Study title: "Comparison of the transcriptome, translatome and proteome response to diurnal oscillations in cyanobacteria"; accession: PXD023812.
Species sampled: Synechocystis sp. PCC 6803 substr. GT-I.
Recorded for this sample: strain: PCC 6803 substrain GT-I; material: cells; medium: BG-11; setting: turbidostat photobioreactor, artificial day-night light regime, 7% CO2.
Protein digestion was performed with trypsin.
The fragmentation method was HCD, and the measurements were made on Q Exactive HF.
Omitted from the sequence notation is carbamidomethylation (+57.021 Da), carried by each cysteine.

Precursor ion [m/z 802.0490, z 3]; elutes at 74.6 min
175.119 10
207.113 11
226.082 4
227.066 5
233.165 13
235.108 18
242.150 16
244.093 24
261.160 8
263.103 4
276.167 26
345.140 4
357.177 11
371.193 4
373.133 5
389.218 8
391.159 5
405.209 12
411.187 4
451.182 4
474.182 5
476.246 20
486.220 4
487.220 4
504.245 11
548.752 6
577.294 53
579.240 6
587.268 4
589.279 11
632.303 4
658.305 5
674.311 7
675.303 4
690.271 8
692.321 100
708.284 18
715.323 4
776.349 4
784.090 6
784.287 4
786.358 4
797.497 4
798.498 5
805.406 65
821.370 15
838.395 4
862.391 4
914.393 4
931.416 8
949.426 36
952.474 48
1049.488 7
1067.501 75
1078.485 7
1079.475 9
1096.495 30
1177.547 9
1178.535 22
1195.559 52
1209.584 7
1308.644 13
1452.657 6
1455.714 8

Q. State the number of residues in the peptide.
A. Residues: 20.

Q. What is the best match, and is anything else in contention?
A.
1. YATDQELQFLQDFLDTAETR (99%)

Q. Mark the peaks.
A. y6 = 692.32 | y9 = 1067.50 | y7 = 805.41 | y5 = 577.29 | y10 = 1195.56 | y8 = 952.47 | b8 = 949.43 | b9 = 1096.50 | y2 = 276.17 | internal DQ = 244.09 | y10-NH3 = 1178.54 | y4 = 476.25 | b6 = 708.28 | b2 = 235.11 | internal LQ = 242.15 | b7 = 821.37 | internal FL-CO = 233.17 | y11 = 1308.64 | y3 = 405.21 | a2 = 207.11 | internal LQD = 357.18 | y10-H2O^2 = 589.28 | internal FLQD = 504.25 | y1 = 175.12 | b9-NH3 = 1079.48 | y10-H2O = 1177.55 | internal FL = 261.16 | b6-H2O = 690.27 | internal LQF = 389.22 | y12 = 1455.71 | b8-H2O = 931.42 | y6-H2O = 674.31 | b9-H2O = 1078.49 | b10 = 1209.58 | y9-H2O = 1049.49 | b5 = 579.24 | b12 = 1452.66 | internal DQE = 373.13 | internal QDF = 391.16 | internal TDQE = 474.18 | internal QEL = 371.19 | internal DF = 263.10 | internal TDQ = 345.14 | internal DQEL = 486.22 | b4 = 451.18

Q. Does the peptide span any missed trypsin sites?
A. None.